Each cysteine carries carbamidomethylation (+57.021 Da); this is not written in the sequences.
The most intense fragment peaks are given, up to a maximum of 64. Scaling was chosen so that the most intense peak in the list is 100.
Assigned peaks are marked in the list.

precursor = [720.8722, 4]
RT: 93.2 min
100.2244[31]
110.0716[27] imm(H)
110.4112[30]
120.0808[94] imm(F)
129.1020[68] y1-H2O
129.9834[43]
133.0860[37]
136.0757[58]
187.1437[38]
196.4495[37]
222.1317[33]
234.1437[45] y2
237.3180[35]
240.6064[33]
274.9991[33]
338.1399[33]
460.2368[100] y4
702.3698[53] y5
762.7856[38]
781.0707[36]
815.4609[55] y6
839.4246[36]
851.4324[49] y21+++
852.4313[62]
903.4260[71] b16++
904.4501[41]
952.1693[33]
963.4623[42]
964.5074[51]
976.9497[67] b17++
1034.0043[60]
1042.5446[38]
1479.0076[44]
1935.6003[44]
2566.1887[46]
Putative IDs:
* KSLPEEDVAEIQHAEEFLIK(gg)PESK: probable
Formula: C127H202N32O44; Precursor error: +1.5 ppm; Explained intensity: 38%; Bonds covered: 7 of 23; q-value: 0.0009; Residues whose order the peaks leave open: K1-L3, P4-E16, P21-E22, S23-K24

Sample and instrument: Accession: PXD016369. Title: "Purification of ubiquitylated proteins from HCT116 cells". Source organism: Homo sapiens. Recorded for this sample: strain: HCT116; material: cells; health: colon carcinoma; treatment: untreated; dose: 0 M; time: 0 min; extract: di-Gly peptide enrichment of TUBE-captured ubiquitylated proteins. Protease: trypsin. The instrument was Q Exactive.